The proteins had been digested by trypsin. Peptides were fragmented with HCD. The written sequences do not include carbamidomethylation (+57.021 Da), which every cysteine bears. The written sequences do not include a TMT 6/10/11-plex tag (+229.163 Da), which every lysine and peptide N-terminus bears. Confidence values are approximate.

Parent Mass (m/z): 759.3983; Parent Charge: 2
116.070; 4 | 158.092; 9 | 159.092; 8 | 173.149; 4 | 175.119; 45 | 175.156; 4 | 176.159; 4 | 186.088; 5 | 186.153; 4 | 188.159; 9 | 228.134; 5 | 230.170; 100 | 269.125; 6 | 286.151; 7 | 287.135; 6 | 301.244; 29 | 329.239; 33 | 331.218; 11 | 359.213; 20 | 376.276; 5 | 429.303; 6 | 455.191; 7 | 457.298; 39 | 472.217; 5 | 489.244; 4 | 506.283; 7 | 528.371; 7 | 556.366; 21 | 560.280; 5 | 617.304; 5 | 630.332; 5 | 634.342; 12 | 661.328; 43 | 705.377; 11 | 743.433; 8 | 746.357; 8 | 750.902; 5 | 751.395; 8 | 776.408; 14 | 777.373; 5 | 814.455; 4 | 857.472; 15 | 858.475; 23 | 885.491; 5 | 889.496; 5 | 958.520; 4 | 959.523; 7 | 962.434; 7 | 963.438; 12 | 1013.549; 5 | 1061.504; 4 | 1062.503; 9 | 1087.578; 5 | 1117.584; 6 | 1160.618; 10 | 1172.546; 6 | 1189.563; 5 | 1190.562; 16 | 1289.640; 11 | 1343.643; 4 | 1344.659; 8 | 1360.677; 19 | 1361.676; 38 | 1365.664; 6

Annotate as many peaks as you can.
y1+ (175.119), y4+ (489.244), y5+ (560.280), y6+ (661.328), y8+ (962.434), y9+ (1061.504), y10+ (1189.563), b1+ (329.239), b2+ (457.298), b3+ (556.366), b5+ (857.472), b6+ (958.520), y1-NH3+ (158.092), y2-H2O+ (286.151), y2-NH3+ (287.135), y4-NH3+ (472.217), a1+ (301.244), a2+ (429.303), a3+ (528.371), imm(W) (159.092), cleaved tag (230.170)

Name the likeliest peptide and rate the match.
VQVWDTAGQER - 99%
Likely interfering peptide: EFQAALGGNVQR/2 at m/z 759.91, with b2+ (506.283), y6+ (630.332), b3+ (634.342), b4+ (705.377), y8+ (814.455), y9+ (885.491), b6+ (889.496), y10+ (1013.549), b9+ (1117.584), y11+ (1160.618)